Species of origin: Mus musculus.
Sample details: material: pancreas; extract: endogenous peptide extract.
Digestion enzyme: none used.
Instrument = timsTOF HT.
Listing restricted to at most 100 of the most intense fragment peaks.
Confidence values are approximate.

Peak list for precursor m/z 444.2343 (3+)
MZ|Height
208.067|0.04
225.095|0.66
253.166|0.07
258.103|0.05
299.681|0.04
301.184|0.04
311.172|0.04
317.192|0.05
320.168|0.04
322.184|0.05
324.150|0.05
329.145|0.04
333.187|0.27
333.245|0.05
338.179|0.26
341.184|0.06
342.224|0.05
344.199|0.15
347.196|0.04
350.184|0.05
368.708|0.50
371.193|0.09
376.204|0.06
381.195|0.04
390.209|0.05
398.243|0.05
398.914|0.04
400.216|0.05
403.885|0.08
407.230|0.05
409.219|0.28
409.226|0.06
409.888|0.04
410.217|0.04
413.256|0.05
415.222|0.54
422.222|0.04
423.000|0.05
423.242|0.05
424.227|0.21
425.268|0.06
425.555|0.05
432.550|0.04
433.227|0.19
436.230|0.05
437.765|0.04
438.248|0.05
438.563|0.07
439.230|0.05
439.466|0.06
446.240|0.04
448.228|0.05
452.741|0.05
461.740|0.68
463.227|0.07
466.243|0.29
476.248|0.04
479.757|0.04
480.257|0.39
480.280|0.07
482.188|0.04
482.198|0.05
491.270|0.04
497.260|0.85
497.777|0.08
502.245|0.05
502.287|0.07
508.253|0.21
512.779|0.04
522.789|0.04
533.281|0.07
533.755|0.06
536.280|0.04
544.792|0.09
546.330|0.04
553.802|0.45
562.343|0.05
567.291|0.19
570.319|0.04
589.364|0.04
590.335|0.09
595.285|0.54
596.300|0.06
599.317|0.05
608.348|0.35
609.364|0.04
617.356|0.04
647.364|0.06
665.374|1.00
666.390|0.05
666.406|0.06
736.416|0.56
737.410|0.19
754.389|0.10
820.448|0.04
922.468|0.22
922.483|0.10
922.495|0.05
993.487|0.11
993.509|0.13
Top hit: SHIAGEAGKRTFG [firm, 99%]
Monoisotopic mass: 1329.6789 Da | Error: +1.6 ppm | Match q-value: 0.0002 | Source protein: Pancreatic triacylglycerol lipase (Pnlip, Q6P8U6) | Residues: 172-184 | Organism: Mus musculus | Precursor neutral mass: 1329.681 Da
Ion assignments: 324.15 -> y3 | 480.26 -> y4 | 608.35 -> y5 | 665.37 -> y6 | 333.19 -> y6²⁺ | 736.42 -> y7 | 368.71 -> y7²⁺ | 433.23 -> y8²⁺ | 922.47 -> y9 | 461.74 -> y9²⁺ | 993.51 -> y10 | 497.26 -> y10²⁺ | 553.80 -> y11²⁺ | 415.22 -> y12³⁺ | 225.10 -> b2 | 338.18 -> b3 | 409.22 -> b4 | 466.24 -> b5 | 595.29 -> b6 | 463.23 -> y4-NH3 | 590.34 -> y5-H2O | 647.36 -> y6-H2O | 424.23 -> y8-H2O²⁺ | 452.74 -> y9-H2O²⁺ | 544.79 -> y11-H2O²⁺ | 320.17 -> b3-H2O | 448.23 -> b5-H2O | 438.25 -> a5 | 567.29 -> a6 | 438.56 -> prec-NH3³⁺ | 322.18 -> int HIA | 329.15 -> int AGEA | 342.22 -> int GKR | 371.19 -> int IAGE